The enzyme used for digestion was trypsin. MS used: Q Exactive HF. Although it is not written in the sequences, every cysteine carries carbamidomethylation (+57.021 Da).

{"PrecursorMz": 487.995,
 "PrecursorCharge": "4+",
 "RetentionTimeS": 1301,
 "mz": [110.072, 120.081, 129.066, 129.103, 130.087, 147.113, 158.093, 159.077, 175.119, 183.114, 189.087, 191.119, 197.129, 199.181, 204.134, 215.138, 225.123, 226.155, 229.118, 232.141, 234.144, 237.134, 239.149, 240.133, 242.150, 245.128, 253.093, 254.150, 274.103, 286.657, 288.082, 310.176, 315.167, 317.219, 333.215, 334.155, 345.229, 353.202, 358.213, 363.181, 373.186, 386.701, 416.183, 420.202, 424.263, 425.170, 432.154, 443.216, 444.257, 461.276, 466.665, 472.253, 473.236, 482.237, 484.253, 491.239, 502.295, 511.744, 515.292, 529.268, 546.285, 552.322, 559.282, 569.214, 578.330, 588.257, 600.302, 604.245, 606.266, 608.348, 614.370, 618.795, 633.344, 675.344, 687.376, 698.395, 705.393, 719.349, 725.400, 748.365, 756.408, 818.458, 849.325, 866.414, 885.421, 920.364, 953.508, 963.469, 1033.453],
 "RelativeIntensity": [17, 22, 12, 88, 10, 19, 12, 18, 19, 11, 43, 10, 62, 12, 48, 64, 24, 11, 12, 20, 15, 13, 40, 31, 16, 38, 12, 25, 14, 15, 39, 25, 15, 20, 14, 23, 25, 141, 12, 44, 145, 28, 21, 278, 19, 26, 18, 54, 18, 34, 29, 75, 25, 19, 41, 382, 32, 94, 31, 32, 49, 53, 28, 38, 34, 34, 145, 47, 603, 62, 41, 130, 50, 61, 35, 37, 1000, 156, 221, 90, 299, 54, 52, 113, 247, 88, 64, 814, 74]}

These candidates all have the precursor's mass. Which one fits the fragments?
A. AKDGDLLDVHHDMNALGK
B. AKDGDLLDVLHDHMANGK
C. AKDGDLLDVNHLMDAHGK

Option A. Matched b and y ions by option: 13 for A, 7 for B and 7 for C.

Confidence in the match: 0.99
Ion assignments:
mz,ion
147.113,y1
204.134,y2
317.219,y3
502.295,y5
633.344,y6
748.365,y7
885.421,y8
443.216,y8++
511.744,y9++
618.795,y11++
675.344,y12++
315.167,b3
600.302,b6
129.103,y1-H2O
130.087,y1-NH3
866.414,y16-H2O++
183.114,b2-NH3
110.072,immonium H
Likely co-fragmented peptide: EIQKPFLDAGMGR/3 at m/z 487.92, with y1 175.119, y2 232.141, y3 363.181, y4 420.202, y5 491.239, y6 606.266, y7 719.349, y9 963.469